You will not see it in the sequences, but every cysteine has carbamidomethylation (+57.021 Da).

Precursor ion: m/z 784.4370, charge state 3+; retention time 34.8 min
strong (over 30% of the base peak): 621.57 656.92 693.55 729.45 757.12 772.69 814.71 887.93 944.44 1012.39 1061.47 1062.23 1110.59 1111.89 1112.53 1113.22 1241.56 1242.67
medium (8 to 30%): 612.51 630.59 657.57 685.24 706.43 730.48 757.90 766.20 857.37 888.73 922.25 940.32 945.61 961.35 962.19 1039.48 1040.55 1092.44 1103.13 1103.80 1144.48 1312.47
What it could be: {"KTVTFFDTVAPTVSKVEVTGPK": "secure, 99%"}
Mods: none
Elemental formula: C108H175N25O33
Bond coverage: 14 of 21
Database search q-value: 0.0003
Protein: Clostridial hydrophobic W (FXB42_07820, A0A5D0WNU2)
Protein positions: 343-364
Measured neutral mass: 2350.289 Da
Order not fixed by the main ion series: T12-V13, V16-K22
Peak annotations: y12²⁺ = 621.57, y13²⁺ = 656.92, y14²⁺ or b6-H2O = 706.43, y7 = 729.45, y7+i = 730.48, y15²⁺ = 757.12, y16²⁺ = 814.71, y8 = 857.37, y17²⁺ = 887.93, b8-H2O = 922.25, b8 = 940.32, y9 = 944.44, y9+i = 945.61, y18²⁺ = 961.35, y19²⁺ = 1012.39, b9 = 1039.48, b9+i = 1040.55, y20²⁺ = 1061.47, b10-H2O = 1092.44, b21²⁺ or y21-H2O²⁺ = 1103.13, b10 = 1110.59, y21²⁺ = 1112.53, y11 = 1144.48, y12 = 1241.56, y12+i = 1242.67, y13 = 1312.47

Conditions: Species in the dataset: Acetobacterium wieringae and Anaerotignum neopropionicum DSM 3847. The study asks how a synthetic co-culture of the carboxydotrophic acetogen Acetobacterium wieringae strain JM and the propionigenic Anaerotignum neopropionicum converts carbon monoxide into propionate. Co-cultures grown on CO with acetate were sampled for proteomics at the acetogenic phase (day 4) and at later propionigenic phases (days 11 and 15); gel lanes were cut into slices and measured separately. Recorded for this sample: strain: Acetobacterium wieringae strain JM + Anaerotignum neopropionicum DSM 3847; material: cell pellet; treatment: carbon monoxide with 20 mM acetate; medium: basal medium with 1 mM formate, 0.1 g/L yeast extract, 20 mM acetate, CO/N2/CO2 (50:30:20) headspace; time: day 4; extract: SDS lysate, in-gel trypsin digest; fraction: gel slice 1. The digesting enzyme was trypsin. MS instrument: LTQ Orbitrap | fragmentation: CID. Fragments were measured at unit resolution, so match them within 0.5 m/z.